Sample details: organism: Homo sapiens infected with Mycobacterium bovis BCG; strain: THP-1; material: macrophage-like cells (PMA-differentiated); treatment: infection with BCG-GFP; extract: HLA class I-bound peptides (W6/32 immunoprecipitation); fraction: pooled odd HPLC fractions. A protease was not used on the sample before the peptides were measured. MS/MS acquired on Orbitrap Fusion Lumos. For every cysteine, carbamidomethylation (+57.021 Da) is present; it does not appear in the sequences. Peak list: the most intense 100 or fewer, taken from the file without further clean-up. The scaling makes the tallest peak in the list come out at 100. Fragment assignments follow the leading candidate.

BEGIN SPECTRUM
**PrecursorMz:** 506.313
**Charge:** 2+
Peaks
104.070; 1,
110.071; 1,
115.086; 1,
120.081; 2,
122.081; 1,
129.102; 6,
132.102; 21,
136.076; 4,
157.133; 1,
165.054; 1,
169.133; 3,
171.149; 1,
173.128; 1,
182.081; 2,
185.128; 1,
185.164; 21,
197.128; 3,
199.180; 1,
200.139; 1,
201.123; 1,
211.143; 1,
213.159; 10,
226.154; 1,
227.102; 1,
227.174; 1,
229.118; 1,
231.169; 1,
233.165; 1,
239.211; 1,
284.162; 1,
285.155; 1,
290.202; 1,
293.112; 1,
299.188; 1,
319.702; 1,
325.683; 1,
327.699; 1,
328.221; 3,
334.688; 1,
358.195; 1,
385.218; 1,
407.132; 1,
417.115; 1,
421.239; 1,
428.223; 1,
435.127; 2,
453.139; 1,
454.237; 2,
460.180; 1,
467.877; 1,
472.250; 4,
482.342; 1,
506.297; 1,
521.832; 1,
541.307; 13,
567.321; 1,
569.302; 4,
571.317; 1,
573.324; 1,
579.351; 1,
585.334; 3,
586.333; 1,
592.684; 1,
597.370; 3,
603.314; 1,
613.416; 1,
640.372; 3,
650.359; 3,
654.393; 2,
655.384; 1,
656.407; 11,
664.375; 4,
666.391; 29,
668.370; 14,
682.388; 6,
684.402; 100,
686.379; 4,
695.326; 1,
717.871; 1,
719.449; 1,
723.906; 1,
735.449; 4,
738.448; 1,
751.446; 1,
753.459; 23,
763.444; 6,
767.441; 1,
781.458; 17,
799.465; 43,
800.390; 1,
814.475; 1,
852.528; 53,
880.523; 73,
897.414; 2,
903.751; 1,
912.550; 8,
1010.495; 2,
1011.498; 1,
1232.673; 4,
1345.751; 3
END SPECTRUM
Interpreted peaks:
m/z 132.102: y1 +L
m/z 231.169: y2 +V
m/z 328.221: y3 +P
m/z 686.379: y6 +RDS
m/z 799.465: y7 +I
m/z 912.550: y8 +I
m/z 213.159: b2 +VI
m/z 482.342: b4 +IR
m/z 597.370: b5 +D
m/z 299.188: b5^2
m/z 684.402: b6 +S
m/z 781.458: b7 +P
m/z 880.523: b8 +V
m/z 668.370: y6-H2O
m/z 334.688: y6-H2O^2
m/z 233.165: b4-NH3^2
m/z 666.391: b6-H2O
m/z 763.444: b7-H2O
m/z 185.164: a2
m/z 656.407: a6
m/z 753.459: a7
m/z 852.528: a8
m/z 169.133: internal PV-CO
m/z 197.128: internal PV
m/z 199.180: internal II-CO
m/z 227.174: internal II
m/z 284.162: internal SPV
m/z 385.218: internal IRD
m/z 472.250: internal IRDS
Possible identities:
  VIIRDSPVL | 99%
Modifications: none
Bonds covered: 8 of 8
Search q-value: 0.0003
Protein: Neuroplastin (NPTN, Q9Y639)
Residues: 156-164
Measured neutral mass: 1010.611 Da
Order not shown by the fragments: none